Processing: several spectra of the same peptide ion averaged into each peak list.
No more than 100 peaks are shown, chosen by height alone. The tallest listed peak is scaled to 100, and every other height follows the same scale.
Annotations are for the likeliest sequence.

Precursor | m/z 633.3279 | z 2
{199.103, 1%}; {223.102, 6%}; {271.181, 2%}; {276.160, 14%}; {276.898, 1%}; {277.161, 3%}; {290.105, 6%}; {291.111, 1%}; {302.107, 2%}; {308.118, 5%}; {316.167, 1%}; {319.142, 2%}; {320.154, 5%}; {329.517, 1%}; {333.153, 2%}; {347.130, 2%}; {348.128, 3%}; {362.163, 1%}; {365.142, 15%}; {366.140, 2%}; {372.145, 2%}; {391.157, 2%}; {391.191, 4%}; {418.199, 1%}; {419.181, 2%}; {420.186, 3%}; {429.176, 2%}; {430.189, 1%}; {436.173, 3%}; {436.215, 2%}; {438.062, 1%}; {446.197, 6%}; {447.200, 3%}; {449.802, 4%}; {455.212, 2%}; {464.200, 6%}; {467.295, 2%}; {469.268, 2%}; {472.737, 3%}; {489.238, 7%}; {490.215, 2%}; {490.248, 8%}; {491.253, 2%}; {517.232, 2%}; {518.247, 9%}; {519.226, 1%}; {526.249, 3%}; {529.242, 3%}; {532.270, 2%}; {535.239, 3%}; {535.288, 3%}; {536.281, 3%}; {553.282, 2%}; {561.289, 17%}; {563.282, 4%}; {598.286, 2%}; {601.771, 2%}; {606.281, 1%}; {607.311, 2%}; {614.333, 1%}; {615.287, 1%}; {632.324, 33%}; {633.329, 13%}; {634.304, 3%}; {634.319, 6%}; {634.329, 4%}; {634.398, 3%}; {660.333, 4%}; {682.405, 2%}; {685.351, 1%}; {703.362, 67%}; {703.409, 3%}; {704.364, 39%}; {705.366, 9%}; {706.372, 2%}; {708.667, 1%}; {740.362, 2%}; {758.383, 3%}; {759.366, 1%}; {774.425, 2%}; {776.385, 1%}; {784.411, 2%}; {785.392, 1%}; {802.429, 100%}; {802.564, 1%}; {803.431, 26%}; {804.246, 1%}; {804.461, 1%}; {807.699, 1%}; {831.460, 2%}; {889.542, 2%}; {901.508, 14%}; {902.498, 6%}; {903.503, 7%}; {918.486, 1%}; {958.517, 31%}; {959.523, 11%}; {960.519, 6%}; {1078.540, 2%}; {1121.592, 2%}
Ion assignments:
mz,ion
276.160,y2
391.191,y3
490.248,y4
561.289,y5
703.362,y7
802.429,y8
901.508,y9
958.517,y10
1121.592,y11
308.118,b3
365.142,b4
464.200,b5
563.282,b6
776.385,b9
614.333,y6-H2O
615.287,y6-NH3
685.351,y7-H2O
784.411,y8-H2O
785.392,y8-NH3
290.105,b3-H2O
347.130,b4-H2O
446.197,b5-H2O
758.383,b9-H2O
436.215,a5
535.288,a6
320.154,int YGV
277.161,y2 M+1
291.111,b3-H2O M+1
366.140,b4 M+1
447.200,b5-H2O M+1
491.253,y4 M+1
704.364,y7 M+1
705.366,y7 M+2
706.372,y7 M+3
803.431,y8 M+1
902.498,y9 M+1
903.503,y9 M+2
959.523,y10 M+1
960.519,y10 M+2
Best hit: GSYGVVAAAVDTR
Assignment confidence: very high
Mods: none; Elemental formula: C54H88N16O19; Monoisotopic mass: 1264.6412 Da; Explained intensity: 71%; Cleavages seen: 9 of 12

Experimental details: In terms of species, the sample is from Zea mays. Dissociation method: CID.